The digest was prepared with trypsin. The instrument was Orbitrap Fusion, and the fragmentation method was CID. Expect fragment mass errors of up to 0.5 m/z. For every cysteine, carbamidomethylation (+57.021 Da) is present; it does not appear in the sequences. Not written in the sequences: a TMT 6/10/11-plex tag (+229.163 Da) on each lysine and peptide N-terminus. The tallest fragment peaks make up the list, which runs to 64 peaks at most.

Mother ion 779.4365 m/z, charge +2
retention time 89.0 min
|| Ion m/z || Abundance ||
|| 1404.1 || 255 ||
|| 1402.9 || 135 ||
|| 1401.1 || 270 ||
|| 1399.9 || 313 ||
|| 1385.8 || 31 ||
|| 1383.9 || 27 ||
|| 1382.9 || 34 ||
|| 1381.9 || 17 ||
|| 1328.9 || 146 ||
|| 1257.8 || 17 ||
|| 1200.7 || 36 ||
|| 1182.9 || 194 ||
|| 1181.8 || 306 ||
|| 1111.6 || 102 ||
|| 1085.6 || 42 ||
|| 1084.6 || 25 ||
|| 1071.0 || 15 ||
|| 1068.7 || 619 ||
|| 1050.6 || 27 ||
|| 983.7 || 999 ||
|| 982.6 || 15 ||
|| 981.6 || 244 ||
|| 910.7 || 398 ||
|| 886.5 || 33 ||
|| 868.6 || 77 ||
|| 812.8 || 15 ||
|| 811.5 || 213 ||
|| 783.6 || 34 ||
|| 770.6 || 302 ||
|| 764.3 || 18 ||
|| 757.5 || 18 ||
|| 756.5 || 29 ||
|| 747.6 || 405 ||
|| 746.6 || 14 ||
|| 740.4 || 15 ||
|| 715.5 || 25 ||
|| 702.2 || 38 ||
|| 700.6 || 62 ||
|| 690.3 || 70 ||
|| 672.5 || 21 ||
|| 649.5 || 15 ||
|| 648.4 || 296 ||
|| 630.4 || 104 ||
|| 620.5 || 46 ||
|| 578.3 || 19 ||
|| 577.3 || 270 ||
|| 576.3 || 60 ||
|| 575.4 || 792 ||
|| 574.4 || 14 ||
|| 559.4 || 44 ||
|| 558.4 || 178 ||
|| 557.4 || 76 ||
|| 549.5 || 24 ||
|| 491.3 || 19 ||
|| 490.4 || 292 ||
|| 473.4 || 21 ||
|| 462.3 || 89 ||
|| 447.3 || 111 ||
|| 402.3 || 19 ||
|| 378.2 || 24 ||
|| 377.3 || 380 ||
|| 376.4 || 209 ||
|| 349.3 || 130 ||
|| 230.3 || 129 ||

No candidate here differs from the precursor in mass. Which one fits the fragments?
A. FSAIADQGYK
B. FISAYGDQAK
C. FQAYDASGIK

B = FISAYGDQAK. Matched ions (b and y): 6 for A, 17 for B and 7 for C.

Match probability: 0.99
Fragment annotation: [(376.4, "y1"), (447.3, "y2"), (575.4, "y3"), (690.3, "y4"), (747.6, "y5"), (910.7, "y6"), (981.6, "y7"), (1068.7, "y8"), (1181.8, "y9"), (377.3, "b1"), (490.4, "b2"), (577.3, "b3"), (648.4, "b4"), (811.5, "b5"), (868.6, "b6"), (983.7, "b7"), (1111.6, "b8"), (557.4, "y3-H2O"), (558.4, "y3-NH3"), (672.5, "y4-H2O"), (1050.6, "y8-H2O"), (473.4, "b2-NH3"), (630.4, "b4-H2O"), (349.3, "a1"), (462.3, "a2"), (549.5, "a3"), (620.5, "a4"), (770.6, "prec-H2O^2+"), (378.2, "b1 M+1"), (491.3, "b2 M+1"), (576.3, "y3 M+1"), (578.3, "b3 M+1"), (649.5, "b4 M+1"), (982.6, "y7 M+1"), (1182.9, "y9 M+1")]